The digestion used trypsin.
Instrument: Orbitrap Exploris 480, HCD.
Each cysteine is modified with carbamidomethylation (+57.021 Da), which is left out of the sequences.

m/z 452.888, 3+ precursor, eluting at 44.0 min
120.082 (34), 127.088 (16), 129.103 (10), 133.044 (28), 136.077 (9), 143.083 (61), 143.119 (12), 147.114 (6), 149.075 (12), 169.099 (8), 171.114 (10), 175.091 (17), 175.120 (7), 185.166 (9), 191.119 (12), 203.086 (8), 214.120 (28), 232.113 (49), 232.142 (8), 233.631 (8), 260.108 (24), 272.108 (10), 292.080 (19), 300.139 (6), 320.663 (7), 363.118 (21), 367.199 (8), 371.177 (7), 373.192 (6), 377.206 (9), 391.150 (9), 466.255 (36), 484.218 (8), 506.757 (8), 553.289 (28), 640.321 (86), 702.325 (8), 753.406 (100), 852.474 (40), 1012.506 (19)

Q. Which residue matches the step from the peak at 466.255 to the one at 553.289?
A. The spacing comes out at 87.034. That corresponds to serine (S), residue mass 87.032.

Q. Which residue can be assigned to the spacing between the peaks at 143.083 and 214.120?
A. The observed gap, 71.037, agrees with the residue mass of alanine (A), 71.037.

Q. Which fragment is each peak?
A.
- y1, 175.120
- y2, 232.142
- y4, 466.255
- y4++, 233.631
- y5, 553.289
- y6, 640.321
- y6++, 320.663
- y7, 753.406
- y7++, 377.206
- y8, 852.474
- y9, 1012.506
- y9++, 506.757
- b1, 143.083
- b2, 214.120
- internal-AM-CO, 175.091
- internal-AM, 203.086
- internal-CV-CO, 232.113
- internal-CV, 260.108
- internal-MC, 292.080
- internal-AMC, 363.118
- internal-CVL, 373.192
- internal-MCV, 391.150
- imm(C(cam)), 133.044

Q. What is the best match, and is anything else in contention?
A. (+43.01)-VAMCVLSSPHGR (fairly confident, 85%)

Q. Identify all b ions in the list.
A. b1 and b2.

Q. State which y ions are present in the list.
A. y1, y2, y4, y5, y6, y7, y8 and y9.